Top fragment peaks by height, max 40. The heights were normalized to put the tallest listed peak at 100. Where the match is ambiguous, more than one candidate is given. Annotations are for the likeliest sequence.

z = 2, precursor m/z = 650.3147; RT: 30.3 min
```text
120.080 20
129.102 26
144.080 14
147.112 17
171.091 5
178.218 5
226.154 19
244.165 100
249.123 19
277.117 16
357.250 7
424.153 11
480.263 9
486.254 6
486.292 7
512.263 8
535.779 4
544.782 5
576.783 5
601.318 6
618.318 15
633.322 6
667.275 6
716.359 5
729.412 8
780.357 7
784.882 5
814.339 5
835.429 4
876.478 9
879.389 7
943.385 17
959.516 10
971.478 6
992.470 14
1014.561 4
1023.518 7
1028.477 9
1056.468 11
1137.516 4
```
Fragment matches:
147.112  y1 +K
244.165  y2 +P
357.250  y3 +I
486.292  y4 +E
601.318  y5 +D
729.412  y6 +K
876.478  y7 +F
1023.518  y8 +M(+15.99)
512.263  y8 2+
576.783  y9 2+ +E
277.117  b2 +FE
424.153  b3 +M(+15.99)
814.339  b6 +FKD
943.385  b7 +E
1056.468  b8 +I
129.102  y1-H2O
226.154  y2-H2O
959.516  y8-CH4SO
480.263  y8-CH4SO 2+
544.782  y9-CH4SO 2+
879.389  b7-CH4SO
992.470  b8-CH4SO
249.123  a2
1028.477  a8
618.318  precursor-CH4SO 2+
486.254  int. KDEI
120.080  immonium F
Possible peptides: {"FEM(+15.99)FKDEIPK": "99%"}
Monoisotopic mass: 1298.6217 Da
Explained intensity: 83%
Cleavages seen: 9 of 9
Protein match: UspA domain protein (Fjoh_2708, A5FGE1)
Protein positions: 64-73
Protein's organism: Flavobacterium johnsoniae
Observed mass: 1298.615 Da

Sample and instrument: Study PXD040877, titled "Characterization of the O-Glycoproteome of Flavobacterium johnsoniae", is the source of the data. The analysed material came from Flavobacterium johnsoniae UW101. The sample: strain: UW101; extract: SDS-PAGE gel bands, trypsin digest. Digestion: trypsin. The measurements were made on Orbitrap Fusion Lumos.